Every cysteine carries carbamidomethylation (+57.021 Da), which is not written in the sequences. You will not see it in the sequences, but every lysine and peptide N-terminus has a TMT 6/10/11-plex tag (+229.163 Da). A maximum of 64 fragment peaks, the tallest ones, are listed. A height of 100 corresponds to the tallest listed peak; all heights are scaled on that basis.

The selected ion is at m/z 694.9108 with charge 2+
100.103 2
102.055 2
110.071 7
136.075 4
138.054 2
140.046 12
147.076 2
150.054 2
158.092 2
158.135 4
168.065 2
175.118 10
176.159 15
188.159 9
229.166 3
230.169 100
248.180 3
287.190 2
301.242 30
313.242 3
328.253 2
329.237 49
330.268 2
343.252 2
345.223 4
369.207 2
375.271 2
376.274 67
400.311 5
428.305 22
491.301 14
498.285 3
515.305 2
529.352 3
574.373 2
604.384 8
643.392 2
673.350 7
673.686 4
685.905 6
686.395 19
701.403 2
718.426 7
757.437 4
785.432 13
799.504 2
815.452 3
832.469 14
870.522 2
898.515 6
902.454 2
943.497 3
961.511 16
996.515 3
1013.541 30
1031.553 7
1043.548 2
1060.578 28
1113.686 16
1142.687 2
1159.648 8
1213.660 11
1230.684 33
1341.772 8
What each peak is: y1 376.274 | y2 491.301 | y3 604.384 | y4 718.426 | y5 832.469 | y6 961.511 | y7 1060.578 | b1 329.237 | b2 428.305 | b5 785.432 | b6 898.515 | b7 1013.541 | y4-17 701.403 | y6-18 943.497 | y7-17 1043.548 | b7-17 996.515 | a1 301.242 | a2 400.311 | a3 529.352 | a5 757.437 | a6 870.522 | precursor-18^2+ 685.905 | precursor-17^2+ 686.395 | E immonium 102.055 | whole tag 230.169
Assignment: VVENNLDK
ID confidence: 0.99
PTMs: only the fixed ones
Formula: C55[13C]8H107N13[15N]2O19
Theoretical neutral mass: 1387.8077 Da
Precursor mass error: -0.5 ppm
Explained intensity: 69%
Backbone bonds with an ion: 7 of 7
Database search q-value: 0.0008
Protein's organism: Nematostella vectensis
Order taken from the database: none

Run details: Species: Nematostella vectensis. The sample: material: decellularized mesoglea (extracellular matrix). Peptides were produced with trypsin as the protease. Data acquired on Q Exactive.